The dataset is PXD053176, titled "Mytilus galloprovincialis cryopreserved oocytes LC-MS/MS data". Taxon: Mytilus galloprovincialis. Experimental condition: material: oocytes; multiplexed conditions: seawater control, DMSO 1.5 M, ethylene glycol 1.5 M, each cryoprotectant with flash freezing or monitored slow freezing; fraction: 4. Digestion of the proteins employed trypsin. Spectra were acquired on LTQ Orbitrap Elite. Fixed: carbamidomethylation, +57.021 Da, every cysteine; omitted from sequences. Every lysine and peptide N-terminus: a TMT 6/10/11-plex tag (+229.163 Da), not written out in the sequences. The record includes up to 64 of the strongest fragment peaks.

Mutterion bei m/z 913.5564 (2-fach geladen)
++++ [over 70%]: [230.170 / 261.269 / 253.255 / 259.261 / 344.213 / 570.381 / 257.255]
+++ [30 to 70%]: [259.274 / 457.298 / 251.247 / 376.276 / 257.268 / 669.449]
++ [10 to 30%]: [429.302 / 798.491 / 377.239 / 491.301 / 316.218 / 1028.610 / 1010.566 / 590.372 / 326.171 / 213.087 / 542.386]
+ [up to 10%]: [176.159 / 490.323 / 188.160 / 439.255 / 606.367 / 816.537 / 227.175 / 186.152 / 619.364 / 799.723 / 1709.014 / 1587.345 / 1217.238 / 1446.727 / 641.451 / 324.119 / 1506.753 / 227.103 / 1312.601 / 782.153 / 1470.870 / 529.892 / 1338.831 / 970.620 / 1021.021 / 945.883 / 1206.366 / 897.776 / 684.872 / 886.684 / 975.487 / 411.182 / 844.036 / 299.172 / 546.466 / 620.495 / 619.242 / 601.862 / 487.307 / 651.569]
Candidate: NLLVEPDLIVDK, 0.99
Modified residues: only the fixed ones; Chemical formula: C78[13C]8H146N16[15N]2O24; Theoretical neutral mass: 1825.0966 Da; Precursor mass error: +0.9 ppm; Matched intensity: 45%; Backbone bonds with an ion: 9 of 11
What each peak is:
whole tag 230.170
b1 344.213
b3 570.381
b2 457.298
y1 376.276
b4 669.449
a2 429.302
b5 798.491
y2 491.301
a1 316.218
y7 1028.610
b7 1010.566
y3 590.372
int(VEP) 326.171
a3 542.386
int(LVEP) 439.255
y5 816.537
a4 641.451